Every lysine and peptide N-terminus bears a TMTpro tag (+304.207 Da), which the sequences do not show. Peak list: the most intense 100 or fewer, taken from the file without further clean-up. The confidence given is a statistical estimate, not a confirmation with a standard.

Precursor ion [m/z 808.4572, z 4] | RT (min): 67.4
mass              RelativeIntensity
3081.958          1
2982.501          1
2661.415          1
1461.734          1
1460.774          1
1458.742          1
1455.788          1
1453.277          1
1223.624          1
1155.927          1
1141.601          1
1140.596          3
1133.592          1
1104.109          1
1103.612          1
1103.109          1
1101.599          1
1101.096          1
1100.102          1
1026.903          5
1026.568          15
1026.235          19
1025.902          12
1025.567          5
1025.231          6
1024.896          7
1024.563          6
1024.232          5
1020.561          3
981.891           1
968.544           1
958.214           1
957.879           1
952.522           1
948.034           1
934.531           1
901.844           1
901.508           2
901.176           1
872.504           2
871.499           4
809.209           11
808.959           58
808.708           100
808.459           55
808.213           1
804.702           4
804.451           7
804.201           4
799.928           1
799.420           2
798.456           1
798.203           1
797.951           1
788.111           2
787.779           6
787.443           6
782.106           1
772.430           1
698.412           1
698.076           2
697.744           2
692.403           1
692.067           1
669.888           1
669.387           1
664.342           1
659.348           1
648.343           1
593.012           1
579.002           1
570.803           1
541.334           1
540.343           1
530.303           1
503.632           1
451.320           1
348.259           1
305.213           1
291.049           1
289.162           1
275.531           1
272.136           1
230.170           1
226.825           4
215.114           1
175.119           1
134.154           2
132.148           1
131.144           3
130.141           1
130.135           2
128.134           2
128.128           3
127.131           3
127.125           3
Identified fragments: 808.708: parent++++ iso1 | 808.959: parent++++ iso2 | 808.459: parent++++ | 809.209: parent++++ iso3 | 804.451: parent-NH3++++ iso1 | 787.443: b16+++ | 787.779: b16+++ iso1 | 804.201: parent-NH3++++ | 871.499: y9 | 804.702: parent-NH3++++ iso2 | 1140.596: y12 | 128.128: tag reporter | 127.131: tag reporter | 127.125: tag reporter | 131.144: tag reporter | 698.076: b13+++ iso1 | 697.744: b13+++ | 134.154: tag reporter | 130.135: tag reporter | 901.508: b19+++ iso1 | 872.504: y9 iso1 | 788.111: b16+++ iso2 | 128.134: tag reporter | 901.176: b19+++ | 530.303: y6 | 1141.601: y12 iso1 | 901.844: b19+++ iso2 | 958.214: b21+++ iso1 | 669.387: b6++ | 957.879: b21+++ | 175.119: y1 | 130.141: tag reporter | 132.148: tag reporter | 570.803: y12++ | 272.136: y3-NH3 | 772.430: y8 | 659.348: y7 | 698.412: b13+++ iso2 | 579.002: b10+++ | 669.888: b6++ iso1 | 540.343: b4++ | 289.162: y3 | 215.114: y2-NH3 | 305.213: intact tag
Top candidate: KGEREEVAINSLRPGDVIEVAAGGR (confidence 90%)
Monoisotopic mass: 3229.8028 Da; Error: -1.0 ppm

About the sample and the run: Proteins were subjected to digestion with trypsin. The spectra were recorded on Orbitrap Fusion Lumos.